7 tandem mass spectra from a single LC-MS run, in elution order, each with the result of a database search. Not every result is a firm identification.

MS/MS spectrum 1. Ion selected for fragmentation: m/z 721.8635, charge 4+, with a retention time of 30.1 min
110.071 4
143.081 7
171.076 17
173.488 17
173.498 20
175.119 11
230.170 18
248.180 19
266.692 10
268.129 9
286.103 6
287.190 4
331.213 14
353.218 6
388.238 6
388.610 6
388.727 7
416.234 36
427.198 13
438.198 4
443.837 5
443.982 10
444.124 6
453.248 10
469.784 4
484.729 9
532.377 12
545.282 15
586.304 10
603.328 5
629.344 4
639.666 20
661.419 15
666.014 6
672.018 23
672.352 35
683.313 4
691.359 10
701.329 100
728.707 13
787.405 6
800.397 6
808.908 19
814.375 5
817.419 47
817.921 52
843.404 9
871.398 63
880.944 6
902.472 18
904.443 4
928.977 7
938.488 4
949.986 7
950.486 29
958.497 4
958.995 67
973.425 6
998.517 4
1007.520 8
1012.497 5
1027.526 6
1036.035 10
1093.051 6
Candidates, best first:
1. (+229.16)-GEP(+15.99)GDP(+15.99)GPP(+15.99)GLP(+15.99)GTSVRDEDEK(+229.16)R | 0.75
Fragment assignments: 143.08 (int. P(+15.99)G-CO) | 171.08 (int. P(+15.99)G) | 175.12 (y1) | 230.17 (tag ion) | 266.69 (y2++) | 268.13 (int. P(+15.99)GP) | 286.10 (int. P(+15.99)GD) | 287.19 (b1) | 331.21 (y3++) | 388.24 (a2) | 388.73 (y4++) | 416.23 (b2) | 438.20 (int. P(+15.99)GPP(+15.99)G) | 453.25 (y5++) | 532.38 (y2) | 545.28 (y12+++) | 586.30 (b4) | 629.34 (y8-H2O++) | 639.67 (y15+++) | 661.42 (y3) | 672.02 (y16+++) | 672.35 (y16+++ 13C) | 683.31 (b5-H2O) | 701.33 (b5) | 728.71 (y18+++) | 808.91 (y12-NH3++) | 814.38 (b6) | 817.42 (y12++) | 817.92 (y12++ 13C) | 843.40 (a7) | 871.40 (b7) | 902.47 (y14++) | 949.99 (y15-H2O++) | 950.49 (y15-NH3++) | 959.00 (y15++) | 998.52 (y16-H2O++) | 1007.52 (y16++) | 1027.53 (y17-NH3++) | 1036.04 (y17++)

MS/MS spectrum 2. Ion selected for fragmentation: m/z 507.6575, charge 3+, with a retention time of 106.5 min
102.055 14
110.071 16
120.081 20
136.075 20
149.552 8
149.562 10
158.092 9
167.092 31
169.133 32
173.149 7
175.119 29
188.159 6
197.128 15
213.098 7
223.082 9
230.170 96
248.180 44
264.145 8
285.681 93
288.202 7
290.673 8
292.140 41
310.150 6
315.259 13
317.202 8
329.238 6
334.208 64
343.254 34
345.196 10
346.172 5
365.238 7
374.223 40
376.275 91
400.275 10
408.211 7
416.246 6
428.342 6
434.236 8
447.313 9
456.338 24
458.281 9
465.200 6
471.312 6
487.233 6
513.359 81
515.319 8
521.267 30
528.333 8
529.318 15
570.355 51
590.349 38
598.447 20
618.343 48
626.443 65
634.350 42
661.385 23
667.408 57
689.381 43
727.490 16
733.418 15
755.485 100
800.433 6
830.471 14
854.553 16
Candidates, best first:
1. (+229.16)-LIGIEVPH(+57.02)K(+229.16) | 0.90
Fragment assignments: 102.06 (imm E) | 110.07 (imm H) | 169.13 (int. VP-CO) | 197.13 (int. VP) | 230.17 (tag ion) | 264.15 (int. PH(+57.02)-CO) | 285.68 (y2++) | 292.14 (int. PH(+57.02)) | 315.26 (a1) | 334.21 (y3++) | 343.25 (b1) | 376.28 (y1) | 428.34 (a2) | 456.34 (b2) | 513.36 (b3) | 570.36 (y2) | 598.45 (a4) | 626.44 (b4) | 667.41 (y3) | 727.49 (a5) | 755.49 (b5) | 854.55 (b6)

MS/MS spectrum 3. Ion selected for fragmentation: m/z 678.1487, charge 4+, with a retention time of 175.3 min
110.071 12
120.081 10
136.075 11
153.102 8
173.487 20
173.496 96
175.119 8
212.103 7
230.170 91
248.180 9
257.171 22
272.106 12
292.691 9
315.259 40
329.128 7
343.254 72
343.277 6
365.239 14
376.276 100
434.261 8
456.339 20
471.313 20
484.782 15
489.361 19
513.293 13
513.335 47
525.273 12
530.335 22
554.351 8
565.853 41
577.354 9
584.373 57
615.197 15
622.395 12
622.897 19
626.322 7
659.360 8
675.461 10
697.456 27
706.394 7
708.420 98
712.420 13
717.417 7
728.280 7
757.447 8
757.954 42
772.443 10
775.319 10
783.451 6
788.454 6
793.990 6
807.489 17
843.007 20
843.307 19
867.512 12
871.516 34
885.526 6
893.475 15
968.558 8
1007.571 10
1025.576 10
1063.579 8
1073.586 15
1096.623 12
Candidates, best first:
1. (+229.16)-LLTESVNSVIAQAPPAAQEALK(+229.16) via the M+1 peak | 0.35
Fragment assignments: 230.17 (tag ion) | 315.26 (a1) | 343.25 (b1) | 376.28 (y1) | 456.34 (b2) | 489.36 (y2) | 871.52 (y6-NH3) | 968.56 (y17++)

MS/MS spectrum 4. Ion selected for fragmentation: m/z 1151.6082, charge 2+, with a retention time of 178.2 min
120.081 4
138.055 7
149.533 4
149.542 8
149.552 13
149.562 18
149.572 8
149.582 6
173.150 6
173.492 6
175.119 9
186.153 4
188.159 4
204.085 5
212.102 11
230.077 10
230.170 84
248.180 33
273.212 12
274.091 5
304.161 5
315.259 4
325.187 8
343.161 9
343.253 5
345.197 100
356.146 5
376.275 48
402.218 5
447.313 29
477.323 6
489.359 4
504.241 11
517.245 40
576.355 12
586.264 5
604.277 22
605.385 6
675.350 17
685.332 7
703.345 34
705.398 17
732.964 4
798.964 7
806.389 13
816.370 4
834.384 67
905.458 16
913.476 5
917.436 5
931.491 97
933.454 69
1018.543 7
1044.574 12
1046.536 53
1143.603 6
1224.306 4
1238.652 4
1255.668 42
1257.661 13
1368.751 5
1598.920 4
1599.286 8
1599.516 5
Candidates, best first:
1. (+229.16)-N(+0.98)GDSVMVLPNIPEEEAK(+229.16) via the M+1 peak | 0.90
Fragment assignments: 212.10 (int. PN) | 230.17 (tag ion) | 325.19 (int. LPN) | 345.20 (b1) | 356.15 (int. PEE) | 376.28 (y1) | 402.22 (b2) | 447.31 (y2) | 517.25 (b3) | 576.36 (y3) | 586.26 (b4-H2O) | 604.28 (b4) | 675.35 (a5) | 685.33 (b5-H2O) | 703.35 (b5) | 705.40 (y4) | 806.39 (a6) | 816.37 (b6-H2O) | 834.38 (b6) | 905.46 (a7) | 913.48 (y6-H2O) | 931.49 (y6) | 933.45 (b7) | 1018.54 (a8) | 1044.57 (y7) | 1046.54 (b8) | 1238.65 (y9-NH3) | 1255.67 (y9) | 1368.75 (y10)

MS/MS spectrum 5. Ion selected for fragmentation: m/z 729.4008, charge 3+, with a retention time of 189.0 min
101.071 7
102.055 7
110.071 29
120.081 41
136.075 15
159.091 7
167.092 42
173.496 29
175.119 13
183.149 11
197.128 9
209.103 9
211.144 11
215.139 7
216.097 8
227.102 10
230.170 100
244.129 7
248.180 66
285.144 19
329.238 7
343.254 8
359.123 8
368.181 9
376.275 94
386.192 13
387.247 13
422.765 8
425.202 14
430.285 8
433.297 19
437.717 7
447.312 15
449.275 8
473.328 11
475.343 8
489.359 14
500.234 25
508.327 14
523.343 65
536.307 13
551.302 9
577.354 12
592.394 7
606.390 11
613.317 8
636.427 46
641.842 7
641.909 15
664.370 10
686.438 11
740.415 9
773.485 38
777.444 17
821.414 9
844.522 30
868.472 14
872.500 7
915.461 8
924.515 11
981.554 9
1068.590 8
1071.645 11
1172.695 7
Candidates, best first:
1. (+229.16)-VTFYQLSH(+57.02)FLQC(+57.02)K(+229.16) | 0.90
Fragment assignments: 101.07 (imm Q) | 110.07 (imm H) | 120.08 (imm F) | 136.08 (imm Y) | 230.17 (tag ion) | 329.24 (b1) | 376.28 (y1) | 430.29 (b2) | 536.31 (y2) | 577.35 (b3) | 664.37 (y3) | 740.42 (b4) | 777.44 (y4) | 868.47 (b5) | 924.52 (y5) | 981.55 (b6) | 1068.59 (b7)

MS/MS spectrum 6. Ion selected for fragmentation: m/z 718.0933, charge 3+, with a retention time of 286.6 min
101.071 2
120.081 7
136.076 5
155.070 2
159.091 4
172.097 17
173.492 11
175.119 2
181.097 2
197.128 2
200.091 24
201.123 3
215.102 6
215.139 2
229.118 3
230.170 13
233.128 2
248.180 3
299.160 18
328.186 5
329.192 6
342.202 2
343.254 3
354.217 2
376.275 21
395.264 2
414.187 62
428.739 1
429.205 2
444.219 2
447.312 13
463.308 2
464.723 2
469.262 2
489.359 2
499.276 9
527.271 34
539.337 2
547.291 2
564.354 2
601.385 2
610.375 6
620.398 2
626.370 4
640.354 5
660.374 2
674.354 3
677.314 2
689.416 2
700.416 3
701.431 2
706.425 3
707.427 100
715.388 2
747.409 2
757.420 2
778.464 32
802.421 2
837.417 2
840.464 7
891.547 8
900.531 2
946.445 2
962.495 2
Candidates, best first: none found

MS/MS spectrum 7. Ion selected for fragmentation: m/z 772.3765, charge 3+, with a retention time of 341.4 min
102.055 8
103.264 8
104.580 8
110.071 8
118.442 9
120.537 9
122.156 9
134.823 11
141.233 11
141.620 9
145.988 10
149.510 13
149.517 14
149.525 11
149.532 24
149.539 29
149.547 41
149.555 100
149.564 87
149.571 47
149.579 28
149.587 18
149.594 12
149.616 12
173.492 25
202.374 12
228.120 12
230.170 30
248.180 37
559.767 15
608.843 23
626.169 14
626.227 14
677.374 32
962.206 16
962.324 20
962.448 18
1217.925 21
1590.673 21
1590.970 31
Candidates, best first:
1. (+229.16)-C(+57.02)LDWWQAGPMYQIYPR via the M+2 peak | 0.55
Fragment assignments: 230.17 (tag ion) | 962.45 (y15++)

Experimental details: The material is from Sus scrofa domesticus. The study asks how low cumulative doses of doxorubicin affect the myocardium of pigs with pre-existing left ventricular pressure overload from aortic banding. Sixteen pigs were split into control, doxorubicin, banding and banding plus doxorubicin groups, and the heart tissue was analysed by TMT10plex quantitative proteomics, with groups mixed within each multiplex run. Recorded for this sample: strain: Large White; material: myocardial tissue. Proteolysis was carried out with trypsin. Peptides were fragmented with HCD and the spectra were recorded on Orbitrap Fusion.